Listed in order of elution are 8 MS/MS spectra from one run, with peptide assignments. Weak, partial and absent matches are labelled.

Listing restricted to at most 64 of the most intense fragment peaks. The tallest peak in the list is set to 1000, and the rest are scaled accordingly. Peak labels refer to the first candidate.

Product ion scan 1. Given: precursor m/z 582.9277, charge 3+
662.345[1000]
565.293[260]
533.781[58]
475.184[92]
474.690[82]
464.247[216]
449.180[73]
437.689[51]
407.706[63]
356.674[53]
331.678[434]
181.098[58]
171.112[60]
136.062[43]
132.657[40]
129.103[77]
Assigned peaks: y6++ at 331.68, b7-H3PO4++ at 356.67, b8++ at 449.18, y4+ at 464.25, y5+ at 565.29, y6+ at 662.35
Candidate sequences:
#1 KRDS[Phospho]DAGSSTPTTSTR, probability 0.45
#2 KRDSDAGS[Phospho]STPTTSTR, probability 0.20
#3 KRDSDAGSST[Phospho]PTTSTR, probability 0.15
#4 KRDSDAGSS[Phospho]TPTTSTR, probability 0.10
The peaks do not settle the modification site.
Organism: Homo sapiens

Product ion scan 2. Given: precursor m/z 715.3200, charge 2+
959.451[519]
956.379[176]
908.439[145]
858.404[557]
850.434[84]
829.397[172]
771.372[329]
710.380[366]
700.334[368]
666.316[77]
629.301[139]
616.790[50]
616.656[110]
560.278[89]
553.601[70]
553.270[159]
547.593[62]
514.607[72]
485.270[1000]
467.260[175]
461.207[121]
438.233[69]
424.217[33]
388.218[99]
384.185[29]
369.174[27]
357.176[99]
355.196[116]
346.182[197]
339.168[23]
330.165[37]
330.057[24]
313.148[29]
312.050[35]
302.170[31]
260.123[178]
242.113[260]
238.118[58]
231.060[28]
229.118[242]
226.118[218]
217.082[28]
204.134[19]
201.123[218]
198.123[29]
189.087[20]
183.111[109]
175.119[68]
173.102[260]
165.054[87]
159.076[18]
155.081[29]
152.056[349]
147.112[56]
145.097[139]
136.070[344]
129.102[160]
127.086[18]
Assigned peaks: a2+ at 145.10, b2-H2O+ at 155.08, y1+ at 175.12, b3-H2O+ at 242.11, b3+ at 260.12, internal SLT at 302.17, y3+ at 346.18, b4-H2O+ at 355.20, y4+ at 461.21, y5+ at 560.28, y6-H3PO4+ at 629.30, y7-H3PO4+ at 700.33, y8-H3PO4+ at 771.37, y9-H3PO4+ at 858.40, y9+ at 956.38, y10-H3PO4+ at 959.45
Candidate sequences:
#1 TASLTSAAS[Phospho]VDGNR, probability 0.99
Theoretical neutral mass: 1428.6246 Da | Precursor error: +0.6 ppm | Share of listed intensity explained: 38% | Organism: Homo sapiens

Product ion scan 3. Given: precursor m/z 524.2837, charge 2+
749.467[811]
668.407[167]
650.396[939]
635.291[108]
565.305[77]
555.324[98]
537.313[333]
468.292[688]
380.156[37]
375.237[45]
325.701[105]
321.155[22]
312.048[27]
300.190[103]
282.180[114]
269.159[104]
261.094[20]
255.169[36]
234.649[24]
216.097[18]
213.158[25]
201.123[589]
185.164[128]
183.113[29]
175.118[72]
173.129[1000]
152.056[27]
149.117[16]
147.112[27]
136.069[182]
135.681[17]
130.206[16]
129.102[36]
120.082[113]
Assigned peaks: a2+ at 173.13, y1+ at 175.12, b2-H2O+ at 183.11, internal LV-CO at 185.16, b2+ at 201.12, internal LV at 213.16, y4++ at 234.65, y5-H3PO4++ at 269.16, b3-H2O+ at 282.18, b3+ at 300.19, y6-H3PO4++ at 325.70, y7-H3PO4++ at 375.24, internal VIS[Phospho] at 380.16, y4+ at 468.29, y5-H3PO4+ at 537.31, y5+ at 635.29, y6-H3PO4+ at 650.40, y7-H3PO4+ at 749.47
Candidate sequences:
#1 SLVIS[Phospho]PPVR, probability 0.99
Theoretical neutral mass: 1046.5525 Da | Precursor error: +0.3 ppm | Share of listed intensity explained: 85% | Organism: Homo sapiens

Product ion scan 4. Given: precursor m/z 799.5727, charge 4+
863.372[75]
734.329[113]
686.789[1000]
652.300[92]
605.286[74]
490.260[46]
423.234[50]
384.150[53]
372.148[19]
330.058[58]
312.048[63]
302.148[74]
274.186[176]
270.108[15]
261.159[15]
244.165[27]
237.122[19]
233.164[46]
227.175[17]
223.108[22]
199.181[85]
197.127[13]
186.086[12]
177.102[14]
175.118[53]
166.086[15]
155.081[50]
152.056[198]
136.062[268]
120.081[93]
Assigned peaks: Imm-F at 120.08, y1+ at 175.12, y4-NH3++ at 237.12, y2+ at 274.19, b4+ at 372.15, y4+ at 490.26, y5+ at 605.29, y6+ at 734.33, y7+ at 863.37
Candidate sequences:
#1 AGQDMGLEHGFEKPLDS[Phospho]AMS[Phospho]AEEDTDVR, probability 0.90
Theoretical neutral mass: 3194.2611 Da | Precursor error: +0.2 ppm | Share of listed intensity explained: 23% | Organism: Homo sapiens

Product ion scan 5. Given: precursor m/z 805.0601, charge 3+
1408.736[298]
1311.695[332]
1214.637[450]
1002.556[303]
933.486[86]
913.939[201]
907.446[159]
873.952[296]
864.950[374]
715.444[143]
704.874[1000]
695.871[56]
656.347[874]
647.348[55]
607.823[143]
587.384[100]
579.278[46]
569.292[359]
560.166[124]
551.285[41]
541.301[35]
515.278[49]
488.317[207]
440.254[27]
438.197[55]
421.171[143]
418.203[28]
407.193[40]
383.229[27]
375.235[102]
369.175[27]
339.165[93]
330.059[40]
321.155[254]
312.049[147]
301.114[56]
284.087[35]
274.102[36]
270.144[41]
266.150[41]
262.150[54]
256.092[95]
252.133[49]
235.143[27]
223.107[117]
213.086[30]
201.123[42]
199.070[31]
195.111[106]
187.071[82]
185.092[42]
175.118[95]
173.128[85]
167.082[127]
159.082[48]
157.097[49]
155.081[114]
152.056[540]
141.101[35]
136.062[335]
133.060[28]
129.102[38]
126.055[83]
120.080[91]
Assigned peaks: internal PG at 155.08, internal PS-CO at 157.10, internal PS-H2O at 167.08, internal SL-CO at 173.13, y1+ at 175.12, internal PS at 185.09, b2+ at 187.07, internal PP at 195.11, internal SL at 201.12, internal PD at 213.09, internal PGP at 252.13, b3-H2O+ at 256.09, y2+ at 262.15, b3+ at 274.10, internal PGPS at 339.17, b4-H2O+ at 369.18, y3+ at 375.24, internal PPPD at 407.19, y4+ at 488.32, b6-H3PO4+ at 569.29, y5+ at 587.38, y11++ at 607.82, y12-H2O++ at 647.35, y12++ at 656.35, y13-H2O++ at 695.87, y13++ at 704.87, y6+ at 715.44, y17-H2O++ at 864.95, y17++ at 873.95, b10-H3PO4+ at 907.45, y9+ at 1002.56, y11+ at 1214.64, y12+ at 1311.70, y13+ at 1408.74
Candidate sequences:
#1 GESLS[Phospho]LPGPSPPPDGTEQVIISR, probability 0.50
#2 GESLSLPGPS[Phospho]PPPDGTEQVIISR, probability 0.45
The peaks do not settle the modification site.
Organism: Homo sapiens

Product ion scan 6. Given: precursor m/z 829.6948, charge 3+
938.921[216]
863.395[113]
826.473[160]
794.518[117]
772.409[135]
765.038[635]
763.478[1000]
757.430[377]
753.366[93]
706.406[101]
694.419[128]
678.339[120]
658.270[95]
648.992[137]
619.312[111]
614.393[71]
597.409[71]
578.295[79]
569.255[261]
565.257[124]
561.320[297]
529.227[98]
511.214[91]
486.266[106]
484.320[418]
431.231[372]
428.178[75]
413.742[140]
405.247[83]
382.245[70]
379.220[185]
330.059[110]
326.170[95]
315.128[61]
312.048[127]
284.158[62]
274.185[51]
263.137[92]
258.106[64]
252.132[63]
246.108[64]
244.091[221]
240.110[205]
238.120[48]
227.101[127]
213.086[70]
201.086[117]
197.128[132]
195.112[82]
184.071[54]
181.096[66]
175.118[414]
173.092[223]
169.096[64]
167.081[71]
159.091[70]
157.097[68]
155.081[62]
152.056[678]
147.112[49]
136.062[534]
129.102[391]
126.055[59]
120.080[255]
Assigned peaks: y1+ at 175.12, b3+ at 246.11, y2+ at 274.19, internal EPV at 326.17, y7-H3PO4++ at 382.25, b5-H2O+ at 428.18, y7++ at 431.23, y4+ at 484.32, b6-H2O+ at 529.23, internal PVEQD at 569.26, y5+ at 597.41, b7-H2O+ at 658.27, y7-H3PO4+ at 763.48
Candidate sequences:
#1 SGTAETEPVEQDS[Phospho]SQPS[Phospho]LPLVR, probability 0.50
#2 SGTAETEPVEQDSS[Phospho]QPS[Phospho]LPLVR, probability 0.30
#3 another sequence or form, probability 0.20
The peaks do not settle the modification site.

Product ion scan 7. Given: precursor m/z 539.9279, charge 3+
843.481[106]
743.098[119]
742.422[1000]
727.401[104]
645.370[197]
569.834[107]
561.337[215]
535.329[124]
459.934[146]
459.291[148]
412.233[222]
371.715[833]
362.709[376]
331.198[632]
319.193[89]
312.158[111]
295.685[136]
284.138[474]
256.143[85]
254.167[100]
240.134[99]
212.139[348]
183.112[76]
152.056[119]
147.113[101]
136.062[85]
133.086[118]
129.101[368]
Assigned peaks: y1-H2O+ at 129.10, y1+ at 147.11, internal PW-CO at 256.14, internal PW at 284.14, y3+ at 331.20, y6-H2O++ at 362.71, y6++ at 371.72, internal PWK at 412.23, y4+ at 459.29, y10-H3PO4++ at 569.83, y5+ at 645.37, y6+ at 742.42
Candidate sequences:
#1 TS[Phospho]IIS[Phospho]LTPWKPSK, probability 0.50
#2 T[Phospho]SIIS[Phospho]LTPWKPSK, probability 0.30
#3 TS[Phospho]IISLT[Phospho]PWKPSK, probability 0.05
#4 T[Phospho]S[Phospho]IISLTPWKPSK, probability 0.05
The peaks do not settle the modification site.
Organism: Homo sapiens

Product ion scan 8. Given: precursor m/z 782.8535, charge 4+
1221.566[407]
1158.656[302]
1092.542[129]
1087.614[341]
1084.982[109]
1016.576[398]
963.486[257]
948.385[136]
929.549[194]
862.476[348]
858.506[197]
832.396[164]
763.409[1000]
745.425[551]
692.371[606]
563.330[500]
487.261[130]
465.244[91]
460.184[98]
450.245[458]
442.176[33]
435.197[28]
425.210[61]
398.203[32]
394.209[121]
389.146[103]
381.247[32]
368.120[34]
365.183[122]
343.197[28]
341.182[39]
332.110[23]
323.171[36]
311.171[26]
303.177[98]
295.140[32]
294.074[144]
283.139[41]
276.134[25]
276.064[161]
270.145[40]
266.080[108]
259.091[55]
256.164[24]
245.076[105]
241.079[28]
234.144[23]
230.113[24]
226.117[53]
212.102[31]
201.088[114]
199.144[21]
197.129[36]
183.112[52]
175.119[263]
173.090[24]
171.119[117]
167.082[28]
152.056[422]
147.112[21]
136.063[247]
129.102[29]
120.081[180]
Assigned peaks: Imm-F at 120.08, internal AE-CO at 173.09, y1+ at 175.12, b2-H3PO4+ at 183.11, internal AE at 201.09, internal PQ at 226.12, internal EE-H2O at 241.08, internal DE at 245.08, internal EE at 259.09, b3-H3PO4+ at 270.15, internal FQ at 276.13, y2+ at 303.18, internal QPP at 323.17, internal SDE at 332.11, b3+ at 368.12, internal AQPP at 394.21, internal PQAQ at 425.21, y3+ at 450.25, y8-H2O++ at 487.26, y4+ at 563.33, y5+ at 692.37, y6+ at 763.41, y7+ at 862.48, b9-H3PO4+ at 948.39, b20-H3PO4++ at 1084.98
Candidate sequences:
#1 S[Phospho]LSSS[Phospho]PQAQPPRPAELSDEEVAELFQR, probability 0.60
#2 S[Phospho]LSS[Phospho]SPQAQPPRPAELSDEEVAELFQR, probability 0.15
#3 S[Phospho]LSSSPQAQPPRPAELS[Phospho]DEEVAELFQR, probability 0.05
#4 another sequence or form, probability 0.20
The peaks do not settle the modification site.

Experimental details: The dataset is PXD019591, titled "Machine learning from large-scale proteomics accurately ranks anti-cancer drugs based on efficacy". The specimen is from Homo sapiens. Proteomic and phosphoproteomic profiling of a panel of AML, esophageal and hepatocellular carcinoma cell lines, each grown in three independent cultures, to train a machine learning model that ranks anti-cancer drugs by efficacy. Runs are basal profiles without drug treatment. Enzyme: trypsin. The peptides were measured on Q Exactive Plus.